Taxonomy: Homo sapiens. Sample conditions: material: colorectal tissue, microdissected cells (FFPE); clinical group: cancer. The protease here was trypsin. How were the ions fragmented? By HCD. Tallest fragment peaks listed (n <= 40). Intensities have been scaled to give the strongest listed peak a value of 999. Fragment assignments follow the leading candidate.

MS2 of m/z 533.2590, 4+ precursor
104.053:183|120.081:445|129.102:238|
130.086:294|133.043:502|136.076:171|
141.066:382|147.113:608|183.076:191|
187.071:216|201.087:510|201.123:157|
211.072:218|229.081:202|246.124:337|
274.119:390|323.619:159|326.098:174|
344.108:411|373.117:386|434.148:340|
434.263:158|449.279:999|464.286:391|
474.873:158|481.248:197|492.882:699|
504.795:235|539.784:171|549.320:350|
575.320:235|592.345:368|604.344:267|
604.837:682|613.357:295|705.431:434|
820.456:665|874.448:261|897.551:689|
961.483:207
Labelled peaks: y1+ +K (147.113), y8+ (897.551), y8++ (449.279), y10++ +AE (549.320), b2+ +SW (274.119), b3+ +C[+57.0215] (434.148), y1-H2O+ (129.102), y1-NH3+ (130.086), y9-H2O++ (504.795), y11-H2O++ (604.344), y11-NH3++ (604.837), a2+ (246.124), C[+57.0215]PD internal (373.117), immonium C(cam) (133.043)
Peptide matches:
  SWC[+57.0215]PDC[+57.0215]VQAEPVVREGLK: fairly high, 90%
Modifications: carbamidomethylation on C3 and carbamidomethylation on C6 | Molecular formula: C91H144N26O29S2 | Error: +1.6 ppm | Explained intensity: 45% | Cleavages seen: 5 of 17 | From protein: Thioredoxin domain-containing protein 17 (TXNDC17, Q9BRA2) | Protein's organism: Homo sapiens | Residues the ladder does not order: S1-W2, P4-Q8, A9-E10, P11-L17